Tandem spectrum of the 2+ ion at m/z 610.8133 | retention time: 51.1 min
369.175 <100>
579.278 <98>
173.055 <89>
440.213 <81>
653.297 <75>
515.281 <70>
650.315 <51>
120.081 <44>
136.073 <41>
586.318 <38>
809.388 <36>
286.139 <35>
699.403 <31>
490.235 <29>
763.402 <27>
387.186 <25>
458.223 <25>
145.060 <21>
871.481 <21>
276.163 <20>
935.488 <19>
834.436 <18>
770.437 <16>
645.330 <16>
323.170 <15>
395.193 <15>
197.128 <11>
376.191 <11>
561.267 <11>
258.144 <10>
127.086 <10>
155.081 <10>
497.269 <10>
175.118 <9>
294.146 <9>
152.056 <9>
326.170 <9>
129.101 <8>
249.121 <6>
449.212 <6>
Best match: EEKALNLEM(ox)K (0.90)
Mods: oxidation on M9; Chemical formula: C51H89N13O19S; Calculated mass: 1219.6118 Da; Backbone bonds with an ion: 4 of 9; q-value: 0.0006; Protein: WD repeat-containing protein 87 (WDR87, Q6ZQQ6); Location: 1959-1968; Organism: Homo sapiens; Neutral mass: 1219.612 Da; Residues the ladder does not order: E1-K3, N6-E8, M9-K10
Ions assigned: 294.146: y(2), 650.315: y(5), 763.402: y(6), 834.436: y(7), 387.186: b(3), 458.223: b(4), 129.101: y(1)-H2O, 586.318: y(5)-CH4SO, 699.403: y(6)-CH4SO, 770.437: y(7)-CH4SO, 369.175: b(3)-H2O, 440.213: b(4)-H2O

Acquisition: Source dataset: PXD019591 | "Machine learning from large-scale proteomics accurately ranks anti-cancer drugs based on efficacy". The sample was sourced from Homo sapiens. Recorded for this sample: material: cancer cell line. The proteins were cleaved with trypsin. Spectra were acquired on Q Exactive Plus.